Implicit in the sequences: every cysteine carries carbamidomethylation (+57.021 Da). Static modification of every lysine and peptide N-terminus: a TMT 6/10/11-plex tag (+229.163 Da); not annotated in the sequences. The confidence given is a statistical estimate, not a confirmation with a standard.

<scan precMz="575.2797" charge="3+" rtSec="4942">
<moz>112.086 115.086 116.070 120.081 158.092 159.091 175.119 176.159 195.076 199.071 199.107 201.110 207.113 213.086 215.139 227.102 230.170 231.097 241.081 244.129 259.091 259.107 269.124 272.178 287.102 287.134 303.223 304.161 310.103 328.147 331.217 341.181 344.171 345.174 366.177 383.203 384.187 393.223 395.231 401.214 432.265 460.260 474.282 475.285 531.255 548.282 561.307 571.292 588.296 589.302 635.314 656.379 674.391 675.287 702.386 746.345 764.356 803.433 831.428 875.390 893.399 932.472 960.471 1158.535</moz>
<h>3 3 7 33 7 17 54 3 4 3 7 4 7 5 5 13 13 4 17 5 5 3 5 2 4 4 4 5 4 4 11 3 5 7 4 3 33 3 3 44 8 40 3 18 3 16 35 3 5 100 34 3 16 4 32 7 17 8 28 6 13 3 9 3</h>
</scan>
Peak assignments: 175.119 y1 +R, 304.161 y2 +E, 401.214 y3 +P, 201.110 y3++, 548.282 y4 +F, 635.314 y5 +S, 764.356 y6 +E, 893.399 y7 +E, 331.217 b1 +T, 460.260 b2 +E, 589.302 b3 +E, 702.386 b4 +L, 831.428 b5 +E, 960.471 b6 +E, 158.092 y1-NH3, 287.134 y2-NH3, 383.203 y3-H2O, 384.187 y3-NH3, 531.255 y4-NH3, 746.345 y6-H2O, 875.390 y7-H2O, 571.292 b3-H2O, 1158.535 b8-H2O, 303.223 a1, 432.265 a2, 561.307 a3, 674.391 a4, 803.433 a5, 932.472 a6, 199.107 PE-CO internal, 227.102 PE internal, 231.097 EE-CO internal, 241.081 EE-H2O internal, 259.091 EE internal, 112.086 immonium R-NH3, 120.081 immonium F, 230.170 tag ion
Leading candidate: TEELEEESFPER
Certainty: 99%
Alternatives: none
Mods: only the fixed ones | Theoretical neutral mass: 1722.8151 Da | Precursor mass error: +1.2 ppm | Backbone bonds with an ion: 11 of 11 | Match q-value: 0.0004 | Source protein: Thyroid hormone receptor-associated protein 3 (THRAP3, Q9Y2W1) | Protein positions: 487-498 | Protein's organism: Homo sapiens

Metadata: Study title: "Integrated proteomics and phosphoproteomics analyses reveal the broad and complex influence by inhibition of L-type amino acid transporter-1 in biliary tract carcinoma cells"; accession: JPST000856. Material from Homo sapiens was analysed. Sample details: strain: KKU-100; material: biliary tract cancer cells; extract: whole proteome. Proteolysis: trypsin. Note that the instrument was Q Exactive.